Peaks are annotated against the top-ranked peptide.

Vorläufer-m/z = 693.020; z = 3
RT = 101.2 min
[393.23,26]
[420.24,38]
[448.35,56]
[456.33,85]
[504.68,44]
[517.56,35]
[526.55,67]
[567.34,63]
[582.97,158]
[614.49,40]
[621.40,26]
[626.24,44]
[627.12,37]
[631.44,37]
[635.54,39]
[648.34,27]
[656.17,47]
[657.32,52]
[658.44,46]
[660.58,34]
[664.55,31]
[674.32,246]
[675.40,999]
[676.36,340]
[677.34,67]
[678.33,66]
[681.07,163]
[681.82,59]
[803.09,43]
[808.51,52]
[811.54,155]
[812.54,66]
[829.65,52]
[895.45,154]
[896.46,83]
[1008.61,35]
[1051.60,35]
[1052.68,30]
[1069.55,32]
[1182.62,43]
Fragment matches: 420.24 y4, 448.35 y8++, 456.33 b4, 567.34 y5, 582.97 b11-H2O++, 808.51 y7, 811.54 y15++, 829.65 b15++, 895.45 y8, 896.46 y8 iso1, 1008.61 y9, 1051.60 b10-H2O, 1069.55 b10, 1182.62 b11
What it could be:
  LTLQPVDNSTISLQM[+15.9949]GTN[+0.9840]K (85%)
Modifications: oxidation on M15 and deamidation on N18
Calculated monoisotopic mass: 2076.0409 Da
Bond coverage: 6 of 18
Taxon: Homo sapiens
Measured neutral mass: 2076.038 Da
Order not shown by the fragments: L1-Q4, P5-T10, L13-Q14, G16-K19

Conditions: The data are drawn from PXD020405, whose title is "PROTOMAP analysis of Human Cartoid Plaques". The sample analysed here came from Homo sapiens. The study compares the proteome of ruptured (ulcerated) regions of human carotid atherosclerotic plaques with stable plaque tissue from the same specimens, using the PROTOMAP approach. Experimental condition: material: carotid atherosclerotic plaque tissue; clinical group: carotid atherosclerosis; method: SDS-PAGE in-gel tryptic digest, label-free LC-MS/MS; fraction: gel band 17. The digest was prepared with trypsin. The fragments were produced by CID. The fragment scans are low resolution (about ±0.5 m/z).